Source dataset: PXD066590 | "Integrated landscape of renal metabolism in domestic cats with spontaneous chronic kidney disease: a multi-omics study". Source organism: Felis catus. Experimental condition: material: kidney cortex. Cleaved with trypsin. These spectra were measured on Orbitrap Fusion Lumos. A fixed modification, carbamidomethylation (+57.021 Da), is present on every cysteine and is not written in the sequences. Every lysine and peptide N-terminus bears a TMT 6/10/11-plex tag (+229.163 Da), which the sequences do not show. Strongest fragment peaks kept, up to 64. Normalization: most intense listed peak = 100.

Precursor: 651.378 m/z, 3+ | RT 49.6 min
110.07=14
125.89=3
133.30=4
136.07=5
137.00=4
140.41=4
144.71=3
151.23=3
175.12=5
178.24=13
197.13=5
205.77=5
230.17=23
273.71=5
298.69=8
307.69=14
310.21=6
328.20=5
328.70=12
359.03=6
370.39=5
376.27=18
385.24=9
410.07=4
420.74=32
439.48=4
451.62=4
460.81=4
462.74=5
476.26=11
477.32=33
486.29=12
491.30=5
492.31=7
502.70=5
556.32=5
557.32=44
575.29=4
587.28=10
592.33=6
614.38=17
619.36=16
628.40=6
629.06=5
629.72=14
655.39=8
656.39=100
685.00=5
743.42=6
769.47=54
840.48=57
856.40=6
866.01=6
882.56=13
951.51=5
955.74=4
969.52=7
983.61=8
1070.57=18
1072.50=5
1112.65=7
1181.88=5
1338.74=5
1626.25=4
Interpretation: AGGAAVIITEPEHTK
Estimated confidence: 99%
Theoretical neutral mass: 1951.1144 Da | Share of listed intensity explained: 68% | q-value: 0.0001 | Species: Felis catus | Order not fixed by the main ion series: A1-A4
Annotated peaks:
- 376.27: y1
- 477.32: y2
- 614.38: y3
- 307.69: y3 2+
- 743.42: y4
- 840.48: y5
- 420.74: y5 2+
- 969.52: y6
- 1070.57: y7
- 592.33: y8 2+
- 486.29: b4
- 557.32: b5
- 656.39: b6
- 769.47: b7
- 882.56: b8
- 983.61: b9
- 1112.65: b10
- 1338.74: b12
- 298.69: y3-H2O 2+
- 951.51: y6-H2O
- 476.26: y6-H2O 2+
- 628.40: a6
- 110.07: imm H
- 230.17: intact tag